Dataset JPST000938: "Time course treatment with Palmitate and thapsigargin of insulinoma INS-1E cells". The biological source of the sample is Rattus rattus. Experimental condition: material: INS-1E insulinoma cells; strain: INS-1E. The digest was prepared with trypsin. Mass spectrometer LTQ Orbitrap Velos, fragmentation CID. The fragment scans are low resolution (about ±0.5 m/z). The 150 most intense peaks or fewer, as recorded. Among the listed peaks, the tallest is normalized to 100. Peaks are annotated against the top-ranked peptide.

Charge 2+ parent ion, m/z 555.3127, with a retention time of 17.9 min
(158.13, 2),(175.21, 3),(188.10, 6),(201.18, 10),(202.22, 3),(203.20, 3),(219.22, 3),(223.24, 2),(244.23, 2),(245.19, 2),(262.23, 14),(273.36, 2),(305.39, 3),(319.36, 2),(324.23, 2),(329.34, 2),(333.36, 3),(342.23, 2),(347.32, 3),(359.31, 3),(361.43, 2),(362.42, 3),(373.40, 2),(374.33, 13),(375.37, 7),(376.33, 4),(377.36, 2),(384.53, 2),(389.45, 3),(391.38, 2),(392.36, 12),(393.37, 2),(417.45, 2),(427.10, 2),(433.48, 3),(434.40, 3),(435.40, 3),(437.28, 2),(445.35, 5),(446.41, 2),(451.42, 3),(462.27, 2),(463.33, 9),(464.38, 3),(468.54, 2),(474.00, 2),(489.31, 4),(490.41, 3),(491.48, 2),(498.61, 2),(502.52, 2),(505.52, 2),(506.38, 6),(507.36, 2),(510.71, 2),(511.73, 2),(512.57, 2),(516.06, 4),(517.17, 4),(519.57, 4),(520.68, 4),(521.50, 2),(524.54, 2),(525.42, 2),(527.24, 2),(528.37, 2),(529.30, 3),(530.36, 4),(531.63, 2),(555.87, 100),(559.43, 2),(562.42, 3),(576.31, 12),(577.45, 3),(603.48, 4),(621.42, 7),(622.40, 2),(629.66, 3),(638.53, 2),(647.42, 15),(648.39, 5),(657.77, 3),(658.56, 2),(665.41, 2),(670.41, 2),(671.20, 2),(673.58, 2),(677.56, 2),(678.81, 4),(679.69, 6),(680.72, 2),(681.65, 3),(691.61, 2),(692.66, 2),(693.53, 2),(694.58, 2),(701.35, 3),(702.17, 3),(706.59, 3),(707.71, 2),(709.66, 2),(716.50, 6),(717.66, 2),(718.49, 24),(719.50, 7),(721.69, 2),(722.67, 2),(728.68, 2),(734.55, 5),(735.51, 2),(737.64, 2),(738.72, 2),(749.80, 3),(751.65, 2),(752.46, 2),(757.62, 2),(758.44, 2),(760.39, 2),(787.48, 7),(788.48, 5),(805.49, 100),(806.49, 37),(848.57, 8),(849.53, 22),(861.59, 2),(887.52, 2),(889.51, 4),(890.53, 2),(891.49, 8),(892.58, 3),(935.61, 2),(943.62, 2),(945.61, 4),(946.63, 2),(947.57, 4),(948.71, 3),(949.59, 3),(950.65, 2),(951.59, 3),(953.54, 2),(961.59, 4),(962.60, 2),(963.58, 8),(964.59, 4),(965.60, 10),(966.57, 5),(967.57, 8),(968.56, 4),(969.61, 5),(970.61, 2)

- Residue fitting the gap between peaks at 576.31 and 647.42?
  Gap of 71.11 observed, consistent with residue mass 71.04 for alanine (A).

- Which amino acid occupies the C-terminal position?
  R (arginine).

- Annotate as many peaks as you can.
  175.21: y1; 262.23: y2; 392.36: b1; 393.37: b1 iso1; 445.35: b2-H2O; 463.33: b2; 464.38: b2 iso1; 489.31: y4; 506.38: a3; 576.31: y5; 577.45: y5 iso1; 603.48: b4-H2O; 621.42: b4; 622.40: b4 iso1; 647.42: y6; 648.39: y6 iso1; 716.50: b5-H2O; 717.66: b5-H2O iso1; 718.49: y7; 719.50: y7 iso1; 734.55: b5; 735.51: b5 iso1; 848.57: b6

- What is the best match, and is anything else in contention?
  #1 [+304.2054]-SAASLNSR | high, 99%

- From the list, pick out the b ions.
  b1, b2, b4, b5 and b6.